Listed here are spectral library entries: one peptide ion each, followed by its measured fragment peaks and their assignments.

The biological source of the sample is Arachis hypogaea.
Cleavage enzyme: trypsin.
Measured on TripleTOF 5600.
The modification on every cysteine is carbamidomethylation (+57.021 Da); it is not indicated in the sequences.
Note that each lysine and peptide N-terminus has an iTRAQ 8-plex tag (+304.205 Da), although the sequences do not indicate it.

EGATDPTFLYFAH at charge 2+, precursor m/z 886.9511
2620.478 (16.5)
1468.728 (11.5)
1468.636 (10.4)
1400.710 (12.1)
1399.729 (9.5) b10
1236.686 (12.6)
1236.665 (10.5)
1236.644 (34.7) b9
1236.603 (13.1)
1123.594 (10.5)
1123.566 (12.0)
1123.556 (21.0) b8
1123.524 (12.1)
1105.532 (21.1) b8-H2O
995.509 (17.4) y8
995.470 (10.0)
976.526 (17.9)
976.488 (19.0) b7
976.468 (11.6)
958.516 (15.3)
958.487 (20.0) b7-H2O
958.455 (16.3)
779.418 (11.6)
779.378 (25.3)
778.394 (100.0) b5
766.465 (10.6)
766.429 (23.6)
766.397 (10.0)
760.366 (12.6) b5-H2O
663.365 (9.0) b4
645.354 (10.0) b4-H2O
639.340 (8.7)
580.365 (13.6)
562.335 (10.3)
562.315 (13.2) b3
537.250 (9.0) y4
537.230 (8.9)
534.316 (10.4) a3
519.305 (13.7)
491.269 (10.5) b2
451.318 (21.6)
434.256 (28.6) b1
404.280 (14.2)
374.189 (9.5) y3
374.174 (15.7)
305.209 (20.8)
279.133 (12.6)
259.090 (19.0)
255.086 (41.6)
227.113 (46.9) y2
223.199 (9.4)
221.194 (15.3)
219.195 (26.5)
209.103 (10.3) y2-H2O
203.180 (13.8)
201.183 (34.7)
181.100 (13.3)
156.076 (85.9) y1
147.110 (12.6)
145.102 (10.0)
143.102 (12.1)
141.097 (14.7)
136.074 (20.6) Y immonium
110.071 (37.5) H immonium
ID confidence: probable

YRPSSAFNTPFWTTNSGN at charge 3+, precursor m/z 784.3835
1730.879 (15.2)
1572.798 (45.5) b11
1567.951 (30.2)
1425.738 (15.3) b10
1407.717 (24.7) b10-H2O
1380.727 (13.3)
1328.693 (31.4) b9
1328.678 (86.0)
1310.724 (24.0)
1310.710 (15.1)
1310.665 (49.4) b9-H2O
1310.649 (17.2)
1300.724 (18.6)
1300.701 (16.3) a9
1300.656 (17.4)
1284.642 (21.5)
1283.667 (12.8)
1227.694 (26.8)
1227.681 (12.2)
1227.650 (17.7) b8
1227.627 (99.8)
1113.596 (55.7) b7
1085.628 (14.0)
1085.617 (12.2)
996.510 (13.8)
966.506 (16.3)
934.493 (13.9)
856.935 (14.4)
786.927 (16.3)
772.912 (16.7)
664.870 (16.6)
662.411 (13.9)
650.851 (13.4)
642.846 (15.7)
624.378 (19.7) b2
607.353 (17.1) b2-NH3
492.206 (12.2) y5
491.282 (14.5)
483.763 (12.2) b6^2
469.772 (15.1)
468.284 (12.8) b1
451.313 (27.8)
434.247 (15.7)
420.243 (30.7)
303.136 (13.9)
259.092 (16.9)
255.089 (22.1)
245.128 (37.7)
219.193 (26.8)
217.135 (46.5)
216.097 (20.4)
203.183 (18.0)
202.084 (21.5)
201.183 (34.9)
190.085 (15.7) y2
173.052 (19.8)
163.102 (14.5)
159.091 (100.0) W immonium
145.105 (19.9)
141.094 (20.9)
136.075 (39.6) Y immonium
133.061 (46.6) y1
132.079 (15.7)
130.064 (71.9)
ID confidence: confident